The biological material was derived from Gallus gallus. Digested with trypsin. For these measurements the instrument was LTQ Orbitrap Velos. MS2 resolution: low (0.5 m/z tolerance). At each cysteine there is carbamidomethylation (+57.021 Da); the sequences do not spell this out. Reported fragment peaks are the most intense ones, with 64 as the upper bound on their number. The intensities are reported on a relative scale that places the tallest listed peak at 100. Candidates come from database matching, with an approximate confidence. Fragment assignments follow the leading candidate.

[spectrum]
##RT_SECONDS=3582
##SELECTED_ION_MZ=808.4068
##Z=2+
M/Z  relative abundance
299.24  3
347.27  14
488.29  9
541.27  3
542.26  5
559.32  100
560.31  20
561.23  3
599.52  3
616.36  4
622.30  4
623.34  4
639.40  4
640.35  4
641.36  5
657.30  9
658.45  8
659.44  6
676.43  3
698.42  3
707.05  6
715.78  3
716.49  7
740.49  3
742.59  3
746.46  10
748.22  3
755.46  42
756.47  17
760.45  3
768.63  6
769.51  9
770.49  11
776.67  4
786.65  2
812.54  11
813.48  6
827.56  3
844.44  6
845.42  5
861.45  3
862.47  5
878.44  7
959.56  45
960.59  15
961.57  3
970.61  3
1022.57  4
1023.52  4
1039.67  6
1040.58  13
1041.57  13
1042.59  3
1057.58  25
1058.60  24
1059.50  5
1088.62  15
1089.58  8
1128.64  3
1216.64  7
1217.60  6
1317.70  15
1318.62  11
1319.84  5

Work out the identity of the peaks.
299.24 = b3 | 347.27 = y3 | 541.27 = y5-H2O | 542.26 = y5-NH3 | 559.32 = y5 | 560.31 = y5 13C | 639.40 = b6-H2O | 641.36 = y6-NH3 | 657.30 = b6 | 658.45 = y6 | 755.46 = y7 | 756.47 = y7 13C | 812.54 = y8 | 813.48 = y8 13C | 844.44 = b8-NH3 | 861.45 = b8 | 959.56 = y9 | 960.59 = y9 13C | 1039.67 = b10-H2O | 1040.58 = b10-NH3 | 1057.58 = b10 | 1088.62 = y10 | 1089.58 = y10 13C | 1216.64 = y11 | 1217.60 = y11 13C | 1317.70 = y12 | 1318.62 = y12 13C

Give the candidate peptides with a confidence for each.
{"NALTQEFGPVPDTAR": "99%"}

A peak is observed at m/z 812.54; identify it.
You are looking at y8 at m/z 812.54, which corresponds to the last 8 residues (GPVPDTAR), charge 1+.

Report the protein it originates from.
Aconitate hydratase, mitochondrial (ACO2, Q8AYI3), residues 636 to 650.

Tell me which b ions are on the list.
b3, b6, b8 and b10.